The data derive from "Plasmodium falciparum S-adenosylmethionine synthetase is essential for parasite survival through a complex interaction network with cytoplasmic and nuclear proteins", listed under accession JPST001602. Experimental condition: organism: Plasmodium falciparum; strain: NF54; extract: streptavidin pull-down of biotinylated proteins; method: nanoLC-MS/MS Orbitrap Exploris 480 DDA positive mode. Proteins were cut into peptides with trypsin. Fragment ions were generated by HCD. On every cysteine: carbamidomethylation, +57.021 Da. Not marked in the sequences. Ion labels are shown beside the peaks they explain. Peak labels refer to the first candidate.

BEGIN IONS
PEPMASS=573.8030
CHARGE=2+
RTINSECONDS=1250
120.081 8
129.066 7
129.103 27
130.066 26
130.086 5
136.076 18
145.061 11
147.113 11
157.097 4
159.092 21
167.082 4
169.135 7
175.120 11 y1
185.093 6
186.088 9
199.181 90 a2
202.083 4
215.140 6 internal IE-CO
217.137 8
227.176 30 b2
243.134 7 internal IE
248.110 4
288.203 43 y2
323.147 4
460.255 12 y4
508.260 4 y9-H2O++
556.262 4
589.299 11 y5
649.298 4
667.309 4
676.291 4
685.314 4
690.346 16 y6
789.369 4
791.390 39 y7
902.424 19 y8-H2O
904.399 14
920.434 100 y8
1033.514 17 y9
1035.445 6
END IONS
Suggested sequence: IIETTEGDLR (0.99)
Modifications: none | Chemical formula: C48H83N13O19 | Monoisotopic mass: 1145.5928 Da | Precursor mass error: -1.2 ppm | Intensity explained: 64%